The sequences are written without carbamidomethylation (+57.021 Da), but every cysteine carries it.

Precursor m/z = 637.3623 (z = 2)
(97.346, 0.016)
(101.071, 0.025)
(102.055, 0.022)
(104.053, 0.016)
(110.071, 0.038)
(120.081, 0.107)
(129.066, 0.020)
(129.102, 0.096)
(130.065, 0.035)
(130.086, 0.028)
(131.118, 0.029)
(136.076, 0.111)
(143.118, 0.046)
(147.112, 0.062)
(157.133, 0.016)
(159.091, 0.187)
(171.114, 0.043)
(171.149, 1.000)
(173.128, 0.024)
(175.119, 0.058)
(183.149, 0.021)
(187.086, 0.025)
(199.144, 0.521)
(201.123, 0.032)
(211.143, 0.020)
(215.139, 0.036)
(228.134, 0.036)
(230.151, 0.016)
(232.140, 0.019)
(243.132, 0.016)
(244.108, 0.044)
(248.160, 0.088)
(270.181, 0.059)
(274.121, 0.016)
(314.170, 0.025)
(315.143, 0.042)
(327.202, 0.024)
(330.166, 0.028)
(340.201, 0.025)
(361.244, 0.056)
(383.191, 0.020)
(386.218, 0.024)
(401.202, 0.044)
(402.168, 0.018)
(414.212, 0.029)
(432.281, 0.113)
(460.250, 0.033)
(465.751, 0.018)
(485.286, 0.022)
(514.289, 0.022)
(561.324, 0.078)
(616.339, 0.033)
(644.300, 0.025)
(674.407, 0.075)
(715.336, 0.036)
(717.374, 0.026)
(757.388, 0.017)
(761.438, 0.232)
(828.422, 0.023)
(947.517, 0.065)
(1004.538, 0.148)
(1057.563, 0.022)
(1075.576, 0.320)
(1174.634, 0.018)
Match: VVAGWSLEALTK - confident, 99%
PTMs: none; Molecular formula: C59H96N14O17; Theoretical neutral mass: 1272.7078 Da; Precursor mass error: +1.8 ppm; Share of listed intensity explained: 81%; Bonds covered: 11 of 11; Neutral mass: 1272.710 Da; Order not fixed by the main ion series: none
Identified fragments:
m/z 101.071: int(AG-CO)
m/z 102.055: imm E
m/z 129.066: int(AG)
m/z 129.102: y1-H2O
m/z 130.086: y1-NH3
m/z 143.118: int(VA-CO)
m/z 147.112: y1
m/z 159.091: imm W
m/z 171.114: int(VA)
m/z 171.149: a2
m/z 173.128: int(SL-CO)
m/z 199.144: b2
m/z 201.123: int(SL)
m/z 215.139: int(LT)
m/z 228.134: int(VAG)
m/z 230.151: y2-H2O
m/z 243.132: int(LE)
m/z 244.108: int(GW)
m/z 248.160: y2
m/z 270.181: b3
m/z 314.170: int(LEA)
m/z 315.143: int(AGW)
m/z 327.202: b4
m/z 330.166: int(SLE)
m/z 361.244: y3
m/z 401.202: int(SLEA)
m/z 414.212: int(VAGW)
m/z 432.281: y4
m/z 465.751: y8-NH3++
m/z 561.324: y5
m/z 674.407: y6
m/z 761.438: y7
m/z 947.517: y8
m/z 1004.538: y9
m/z 1057.563: y10-H2O
m/z 1075.576: y10
m/z 1174.634: y11

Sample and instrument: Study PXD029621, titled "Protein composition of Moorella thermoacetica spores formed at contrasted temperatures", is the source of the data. Sampled organism(s): Moorella thermoacetica ATCC 39073. The study asks how sporulation temperature affects the structure and protein composition of Moorella thermoacetica spores. Spores were produced at the optimal (55 °C) or low-limit (45 °C) temperature, and total spore protein extracts were compared by label-free shotgun proteomics on three biological replicates per temperature. Proteins were subjected to digestion with trypsin. The instrument was Exactive Plus, and the fragmentation method was HCD.